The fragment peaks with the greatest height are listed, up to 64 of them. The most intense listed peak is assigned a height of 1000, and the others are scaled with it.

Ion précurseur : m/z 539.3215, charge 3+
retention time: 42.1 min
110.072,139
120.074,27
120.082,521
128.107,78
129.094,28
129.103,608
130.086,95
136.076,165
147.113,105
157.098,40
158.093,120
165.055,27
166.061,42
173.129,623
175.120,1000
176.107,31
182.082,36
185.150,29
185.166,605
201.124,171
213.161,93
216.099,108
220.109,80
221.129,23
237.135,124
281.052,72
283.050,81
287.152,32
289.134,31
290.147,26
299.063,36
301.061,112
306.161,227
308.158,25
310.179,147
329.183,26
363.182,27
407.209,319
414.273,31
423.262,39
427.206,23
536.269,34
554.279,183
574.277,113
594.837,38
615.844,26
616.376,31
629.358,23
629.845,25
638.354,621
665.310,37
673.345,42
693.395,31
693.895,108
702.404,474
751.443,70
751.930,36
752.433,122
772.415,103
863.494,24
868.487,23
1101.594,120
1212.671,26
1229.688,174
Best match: LVKSIFRVVFHDR (99%)
Molecular formula: C76H122N22O17
Calculated monoisotopic mass: 1614.9358 Da
Mass error: +4.2 ppm
Matched intensity: 57%
Bond coverage: 10 of 12
Taxon: Homo sapiens
Measured neutral mass: 1614.943 Da
Residues the ladder does not order: I5-R7
Labelled peaks: 110.072 is H immonium, 120.082 is F immonium, 158.093 is y(1)-17, 173.129 is SI-28 internal, 175.120 is y(1), 185.166 is a(2), 201.124 is SI internal, 213.161 is b(2), 290.147 is y(2), 427.206 is y(3), 574.277 is y(4), 594.837 is y(9)^2+, 629.845 is y(10)-17^2+, 638.354 is y(10)^2+, 673.345 is y(5), 693.395 is y(11)-18^2+, 693.895 is y(11)-17^2+, 702.404 is y(11)^2+, 751.930 is y(12)^2+, 772.415 is y(6)

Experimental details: Species: Homo sapiens. Digestion of the proteins employed trypsin. Acquired with HCD fragmentation.